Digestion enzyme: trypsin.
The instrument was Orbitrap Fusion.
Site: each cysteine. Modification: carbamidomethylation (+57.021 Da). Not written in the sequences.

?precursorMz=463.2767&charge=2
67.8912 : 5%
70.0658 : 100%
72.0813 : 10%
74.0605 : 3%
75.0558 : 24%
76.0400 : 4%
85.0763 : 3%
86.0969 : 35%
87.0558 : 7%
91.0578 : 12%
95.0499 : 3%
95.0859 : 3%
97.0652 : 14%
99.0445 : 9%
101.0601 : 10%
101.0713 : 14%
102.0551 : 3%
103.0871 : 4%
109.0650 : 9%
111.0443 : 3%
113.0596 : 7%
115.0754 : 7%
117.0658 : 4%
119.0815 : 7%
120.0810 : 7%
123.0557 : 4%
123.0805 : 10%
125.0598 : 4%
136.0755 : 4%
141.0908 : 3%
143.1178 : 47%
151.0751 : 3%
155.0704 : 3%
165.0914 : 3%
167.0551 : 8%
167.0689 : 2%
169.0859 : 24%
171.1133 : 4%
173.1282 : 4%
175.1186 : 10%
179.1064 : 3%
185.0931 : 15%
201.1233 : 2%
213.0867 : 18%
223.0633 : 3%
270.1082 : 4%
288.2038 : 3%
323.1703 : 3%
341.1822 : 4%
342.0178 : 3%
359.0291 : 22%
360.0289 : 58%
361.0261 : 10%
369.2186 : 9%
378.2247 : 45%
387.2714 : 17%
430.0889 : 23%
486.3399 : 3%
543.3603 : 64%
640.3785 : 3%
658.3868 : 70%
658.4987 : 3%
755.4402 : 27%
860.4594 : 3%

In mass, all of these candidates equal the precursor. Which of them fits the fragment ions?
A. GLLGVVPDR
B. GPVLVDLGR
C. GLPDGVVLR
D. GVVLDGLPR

Answer C: GLPDGVVLR.

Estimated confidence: 99%
Fragment matches: imm(P) (70.07), imm(V) (72.08), imm(L/I) (86.10), a2 (143.12), b2 (171.11), y1 (175.12), internal-PD-CO (185.09), internal-PD (213.09), internal-PDG (270.11), y2 (288.20), y7-H2O^2 (369.22), y7^2 (378.22), y3 (387.27), y4 (486.34), y5 (543.36), y6-H2O (640.38), y6 (658.39), y7 (755.44)